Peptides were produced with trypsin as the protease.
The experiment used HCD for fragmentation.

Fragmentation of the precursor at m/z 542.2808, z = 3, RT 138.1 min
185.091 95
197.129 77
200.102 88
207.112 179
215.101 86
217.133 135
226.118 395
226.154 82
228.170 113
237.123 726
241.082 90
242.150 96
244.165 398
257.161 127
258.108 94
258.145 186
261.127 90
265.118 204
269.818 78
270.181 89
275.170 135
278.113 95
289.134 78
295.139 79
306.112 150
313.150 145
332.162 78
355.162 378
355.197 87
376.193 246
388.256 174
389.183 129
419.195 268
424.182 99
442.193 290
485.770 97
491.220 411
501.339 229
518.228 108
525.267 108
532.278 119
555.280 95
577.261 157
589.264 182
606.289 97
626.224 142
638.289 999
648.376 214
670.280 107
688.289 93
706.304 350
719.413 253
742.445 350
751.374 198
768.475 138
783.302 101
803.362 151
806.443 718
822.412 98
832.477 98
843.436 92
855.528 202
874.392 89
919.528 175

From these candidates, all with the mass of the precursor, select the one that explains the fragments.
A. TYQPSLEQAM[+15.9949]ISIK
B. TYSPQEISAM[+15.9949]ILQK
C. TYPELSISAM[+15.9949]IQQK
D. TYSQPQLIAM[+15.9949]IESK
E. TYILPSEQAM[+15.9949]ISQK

B, peptide TYSPQEISAM[+15.9949]ILQK.

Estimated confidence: 99%
Assignments:
- y2+, 275.17
- y3+, 388.26
- y4+, 501.34
- y5+, 648.38
- y6+, 719.41
- y7+, 806.44
- y8+, 919.53
- b2+, 265.12
- b5+, 577.26
- b6+, 706.30
- y2-H2O+, 257.16
- y2-NH3+, 258.15
- y7-CH4SO+, 742.45
- y8-CH4SO+, 855.53
- b6-H2O+, 688.29
- a2+, 237.12
- int(SPQ-H2O), 295.14
- int(SAM[+15.9949]), 306.11
- int(SPQ), 313.15
- int(AM[+15.9949]I), 332.16
- int(PQE), 355.16
- int(ISAM[+15.9949]), 419.20
- int(SPQE), 442.19
- int(PQEIS), 555.28